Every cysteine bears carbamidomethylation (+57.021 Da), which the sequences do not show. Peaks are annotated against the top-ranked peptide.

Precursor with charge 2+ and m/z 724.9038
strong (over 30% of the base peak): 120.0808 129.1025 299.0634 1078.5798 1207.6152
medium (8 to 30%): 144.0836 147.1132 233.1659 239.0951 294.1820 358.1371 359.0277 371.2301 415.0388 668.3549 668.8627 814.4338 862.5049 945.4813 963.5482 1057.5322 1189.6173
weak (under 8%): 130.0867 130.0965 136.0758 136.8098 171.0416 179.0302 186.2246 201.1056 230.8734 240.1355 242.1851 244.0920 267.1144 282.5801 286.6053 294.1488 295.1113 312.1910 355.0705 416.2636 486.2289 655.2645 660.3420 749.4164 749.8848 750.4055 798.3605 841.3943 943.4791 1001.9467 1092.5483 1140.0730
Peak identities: y1 at 147.1132 | y2 at 294.1820 | y6 at 749.4164 | y7 at 862.5049 | y8 at 963.5482 | y9 at 1078.5798 | y10 at 1207.6152 | y11^2+ at 668.3549 | b2 at 242.1851 | b3 at 371.2301 | b7 at 814.4338 | b8 at 943.4791 | y1-18 at 129.1025 | y1-17 at 130.0867 | y10-18 at 1189.6173 | internal NE at 244.0920 | F immonium at 120.0808 | y11^2+ isotope at 668.8627
Best hit: LKEDTLNEIVFK
Est. probability: 0.99
Mods: none
Chemical formula: C66H109N15O21
Theoretical neutral mass: 1447.7922 Da
Precursor error: +0.6 ppm
Bond coverage: 10 of 11
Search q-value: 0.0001
Protein: HEAT repeat-containing protein 1 (LOC113501109, A0A7E5WB88)
Protein's organism: Trichoplusia ni
Observed mass: 1447.793 Da

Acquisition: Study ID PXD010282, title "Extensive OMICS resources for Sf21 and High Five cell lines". Organisms in this study: Spodoptera frugiperda and Trichoplusia ni. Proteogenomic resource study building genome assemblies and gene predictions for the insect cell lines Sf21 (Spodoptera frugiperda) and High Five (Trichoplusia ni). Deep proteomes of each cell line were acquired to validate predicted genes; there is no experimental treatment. Proteins were proteolysed with trypsin. The software merged each recognised isotope cluster into one peak at charge 1.